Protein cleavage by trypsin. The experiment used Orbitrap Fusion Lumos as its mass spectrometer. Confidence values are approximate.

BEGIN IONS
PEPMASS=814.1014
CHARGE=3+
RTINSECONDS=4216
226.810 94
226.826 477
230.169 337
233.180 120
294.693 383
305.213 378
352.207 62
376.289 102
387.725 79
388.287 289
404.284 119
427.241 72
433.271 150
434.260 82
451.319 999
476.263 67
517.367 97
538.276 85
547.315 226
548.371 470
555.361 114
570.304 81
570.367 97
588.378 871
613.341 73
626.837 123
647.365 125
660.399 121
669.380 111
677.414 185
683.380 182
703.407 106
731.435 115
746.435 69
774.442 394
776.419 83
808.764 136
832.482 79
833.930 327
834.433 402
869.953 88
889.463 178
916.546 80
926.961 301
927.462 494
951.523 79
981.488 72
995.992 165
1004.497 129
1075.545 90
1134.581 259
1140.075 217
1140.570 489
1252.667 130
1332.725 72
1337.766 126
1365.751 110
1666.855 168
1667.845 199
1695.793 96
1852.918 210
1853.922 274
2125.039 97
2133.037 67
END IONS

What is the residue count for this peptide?
Residues: 15.

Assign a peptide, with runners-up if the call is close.
[TMTpro]-YTRPEMGLLWDADHK[TMTpro] (99%)

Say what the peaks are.
451.319 is y1; 588.378 is y2; 294.693 is y2++; 703.407 is y3; 352.207 is y3++; 774.442 is y4; 387.725 is y4++; 889.463 is y5; 1075.545 is y6; 538.276 is y6++; 951.523 is b5; 476.263 is b5++; 1252.667 is b8; 626.837 is b8++; 1365.751 is b9; 683.380 is b9++; 776.419 is b10++; 1666.855 is b11; 833.930 is b11++; 1852.918 is b13; 926.961 is b13++; 570.367 is y2-H2O; 305.213 is whole tag; 834.433 is b11++ isotope; 927.462 is b13++ isotope; 1667.845 is b11 isotope; 1853.922 is b13 isotope
Looks chimeric with: [TMTpro]-AGVDVLGISTDK[TMTpro]PEK[TMTpro] (3+, m/z 814.49): 433.271 is b2; 647.365 is b4; 677.414 is y3; 746.435 is b5; 916.546 is b7; 1332.725 is b11